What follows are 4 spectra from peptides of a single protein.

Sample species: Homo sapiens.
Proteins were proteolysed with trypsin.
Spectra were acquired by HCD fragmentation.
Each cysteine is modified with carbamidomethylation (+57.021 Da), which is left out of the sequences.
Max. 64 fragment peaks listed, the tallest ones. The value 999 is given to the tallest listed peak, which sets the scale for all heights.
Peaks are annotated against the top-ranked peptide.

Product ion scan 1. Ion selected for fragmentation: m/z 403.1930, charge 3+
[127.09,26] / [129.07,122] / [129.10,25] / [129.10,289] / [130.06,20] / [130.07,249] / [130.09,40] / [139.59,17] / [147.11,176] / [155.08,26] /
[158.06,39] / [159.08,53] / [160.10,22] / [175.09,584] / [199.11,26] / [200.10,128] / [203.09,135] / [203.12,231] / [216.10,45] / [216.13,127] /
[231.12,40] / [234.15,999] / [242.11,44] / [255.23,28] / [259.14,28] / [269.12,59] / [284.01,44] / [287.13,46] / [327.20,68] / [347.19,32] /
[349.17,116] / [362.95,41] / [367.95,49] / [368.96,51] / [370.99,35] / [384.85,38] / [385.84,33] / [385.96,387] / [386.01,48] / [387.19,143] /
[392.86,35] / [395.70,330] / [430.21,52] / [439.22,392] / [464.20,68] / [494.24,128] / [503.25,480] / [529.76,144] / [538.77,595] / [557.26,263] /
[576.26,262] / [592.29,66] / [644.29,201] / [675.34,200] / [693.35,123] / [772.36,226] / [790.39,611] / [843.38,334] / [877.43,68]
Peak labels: 147.11 (y1 +K), 234.15 (y2 +S), 349.17 (y3 +D), 175.09 (y3^2), 464.20 (y4 +D), 592.29 (y5 +K), 693.35 (y6 +T), 790.39 (y7 +P), 395.70 (y7^2), 877.43 (y8 +S), 439.22 (y8^2), 503.25 (y10^2 +GA), 538.77 (y11^2 +A), 203.09 (b2 +MA), 129.10 (y1-H2O), 130.09 (y1-NH3), 216.13 (y2-H2O), 675.34 (y6-H2O), 430.21 (y8-H2O^2), 494.24 (y10-H2O^2), 529.76 (y11-H2O^2), 129.07 (internal-AG), 159.08 (internal-AS), 199.11 (internal-PT), 200.10 (internal-AGA), 216.10 (internal-GAS), 287.13 (internal-AGAS), 327.20 (internal-PTK), 557.26 (internal-PTKDD), 644.29 (internal-PTKDDS)
Proposed sequence: MAGASPTKDDSK
Reliability: 99%
Alternatives: none in contention

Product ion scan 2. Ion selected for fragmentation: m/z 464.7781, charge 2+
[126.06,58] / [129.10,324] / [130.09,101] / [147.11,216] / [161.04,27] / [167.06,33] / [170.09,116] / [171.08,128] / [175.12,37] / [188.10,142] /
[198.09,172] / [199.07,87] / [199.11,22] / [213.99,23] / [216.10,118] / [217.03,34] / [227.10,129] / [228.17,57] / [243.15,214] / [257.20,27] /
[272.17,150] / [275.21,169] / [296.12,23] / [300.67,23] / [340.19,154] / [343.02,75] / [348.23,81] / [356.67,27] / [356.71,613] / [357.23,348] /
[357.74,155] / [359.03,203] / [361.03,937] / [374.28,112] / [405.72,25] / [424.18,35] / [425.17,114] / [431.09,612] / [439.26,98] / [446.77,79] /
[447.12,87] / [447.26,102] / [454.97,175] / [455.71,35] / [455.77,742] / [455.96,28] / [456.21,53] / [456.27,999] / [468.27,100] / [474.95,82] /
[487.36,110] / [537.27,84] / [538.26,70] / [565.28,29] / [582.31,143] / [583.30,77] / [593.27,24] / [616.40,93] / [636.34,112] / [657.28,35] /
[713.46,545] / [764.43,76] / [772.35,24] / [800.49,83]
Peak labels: 147.11 (y1 +K), 275.21 (y2 +K), 374.28 (y3 +V), 487.36 (y4 +L), 616.40 (y5 +E), 713.46 (y6 +P), 800.49 (y7 +S), 216.10 (b2 +QS), 129.10 (y1-H2O), 130.09 (y1-NH3), 257.20 (y2-H2O), 348.23 (y6-H2O^2), 198.09 (b2-H2O), 199.07 (b2-NH3), 296.12 (b3-NH3), 424.18 (b4-H2O), 425.17 (b4-NH3), 537.27 (b5-H2O), 538.26 (b5-NH3), 636.34 (b6-H2O), 764.43 (b7-H2O), 188.10 (a2), 455.77 (precursor-H2O^2), 456.27 (precursor-NH3^2), 199.11 (internal-PE-CO), 227.10 (internal-PE), 228.17 (internal-VK), 340.19 (internal-PEL), 439.26 (internal-PELV)
Proposed sequence: QSPELVKK
Reliability: 99%
Alternatives: none in contention

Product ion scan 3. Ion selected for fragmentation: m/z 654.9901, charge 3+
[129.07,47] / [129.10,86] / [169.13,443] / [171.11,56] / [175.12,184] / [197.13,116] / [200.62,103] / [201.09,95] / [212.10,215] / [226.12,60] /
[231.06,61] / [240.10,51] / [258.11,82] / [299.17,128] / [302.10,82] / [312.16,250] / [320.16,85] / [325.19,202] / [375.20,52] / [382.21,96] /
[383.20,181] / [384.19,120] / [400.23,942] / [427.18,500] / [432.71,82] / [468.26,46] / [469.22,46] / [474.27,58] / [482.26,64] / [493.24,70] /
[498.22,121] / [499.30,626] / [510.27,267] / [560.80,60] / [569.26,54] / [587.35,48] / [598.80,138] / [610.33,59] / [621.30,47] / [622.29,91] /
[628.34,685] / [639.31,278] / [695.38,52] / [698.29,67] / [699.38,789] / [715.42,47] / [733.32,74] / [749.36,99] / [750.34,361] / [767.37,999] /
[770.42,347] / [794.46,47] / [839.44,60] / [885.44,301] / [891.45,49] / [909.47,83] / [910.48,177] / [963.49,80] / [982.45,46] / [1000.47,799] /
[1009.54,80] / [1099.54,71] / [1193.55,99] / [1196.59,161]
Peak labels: 175.12 (y1 +R), 400.23 (y3 +PQ), 200.62 (y3^2), 499.30 (y4 +V), 628.34 (y5 +E), 699.38 (y6 +A), 770.42 (y7 +A), 885.44 (y8 +D), 1000.47 (y9 +D), 1099.54 (y10 +V), 1196.59 (y11 +P), 598.80 (y11^2), 212.10 (b2 +PN), 325.19 (b3 +I), 382.21 (b4 +G), 510.27 (b5 +Q), 639.31 (b6 +E), 767.37 (b7 +Q), 963.49 (b9 +PV), 1193.55 (b11 +DD), 383.20 (y3-NH3), 610.33 (y5-H2O), 493.24 (b5-NH3), 621.30 (b6-H2O), 622.29 (b6-NH3), 749.36 (b7-H2O), 750.34 (b7-NH3), 169.13 (internal-PV-CO), 171.11 (internal-IG), 197.13 (internal-PV), 201.09 (internal-AE), 226.12 (internal-QP), 231.06 (internal-DD), 240.10 (internal-QE-H2O), 258.11 (internal-QE), 299.17 (internal-IGQ), 302.10 (internal-DDA), 312.16 (internal-PVD), 427.18 (internal-PVDD), 498.22 (internal-PVDDA), 569.26 (internal-PVDDAA)
Proposed sequence: PNIGQEQPVDDAAEVPQR
Reliability: 99%
Alternatives: none in contention

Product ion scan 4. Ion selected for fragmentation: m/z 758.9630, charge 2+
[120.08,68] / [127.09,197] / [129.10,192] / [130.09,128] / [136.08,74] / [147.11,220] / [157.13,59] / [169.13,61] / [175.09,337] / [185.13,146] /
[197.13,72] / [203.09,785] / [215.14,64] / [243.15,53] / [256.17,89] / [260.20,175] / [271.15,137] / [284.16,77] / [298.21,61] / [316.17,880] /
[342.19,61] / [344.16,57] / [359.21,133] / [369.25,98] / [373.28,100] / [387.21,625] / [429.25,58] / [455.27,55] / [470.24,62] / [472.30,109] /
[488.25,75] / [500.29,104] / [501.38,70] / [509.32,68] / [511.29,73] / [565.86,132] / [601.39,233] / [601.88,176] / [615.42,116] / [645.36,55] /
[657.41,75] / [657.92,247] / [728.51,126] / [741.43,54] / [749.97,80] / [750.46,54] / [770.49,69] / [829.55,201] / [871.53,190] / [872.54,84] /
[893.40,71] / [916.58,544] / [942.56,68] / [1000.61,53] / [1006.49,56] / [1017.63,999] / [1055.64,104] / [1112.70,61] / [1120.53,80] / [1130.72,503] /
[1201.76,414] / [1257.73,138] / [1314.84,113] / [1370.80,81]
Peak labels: 147.11 (y1 +K), 260.20 (y2 +I), 373.28 (y3 +L), 501.38 (y4 +K), 615.42 (y5 +N), 728.51 (y6 +L), 829.55 (y7 +T), 916.58 (y8 +S), 1017.63 (y9 +T), 509.32 (y9^2), 1130.72 (y10 +L), 565.86 (y10^2), 1201.76 (y11 +A), 1314.84 (y12 +L), 657.92 (y12^2), 203.09 (b2 +AM), 316.17 (b3 +L), 387.21 (b4 +A), 500.29 (b5 +L), 1257.73 (b12), 1370.80 (b13 +I), 129.10 (y1-H2O), 130.09 (y1-NH3), 1000.61 (y9-NH3), 1112.70 (y10-H2O), 175.09 (a2), 359.21 (a4), 472.30 (a5), 157.13 (internal-LA-CO), 185.13 (internal-LA), 197.13 (internal-LT-H2O), 215.14 (internal-LT), 243.15 (internal-NK), 298.21 (internal-LAL), 429.25 (internal-MLAL)
Proposed sequence: AMLALTSTLNKLIK
Reliability: 99%
Alternatives: none in contention

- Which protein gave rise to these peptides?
  Protein OS-9 (OS9, Q13438).

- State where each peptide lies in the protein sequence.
  MAGASPTKDDSK (296-307), PNIGQEQPVDDAAEVPQR (381-398), AMLALTSTLNKLIK (489-502), QSPELVKK (508-515).

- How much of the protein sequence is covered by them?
  The coverage comes to 52 of 667 residues, or 8%.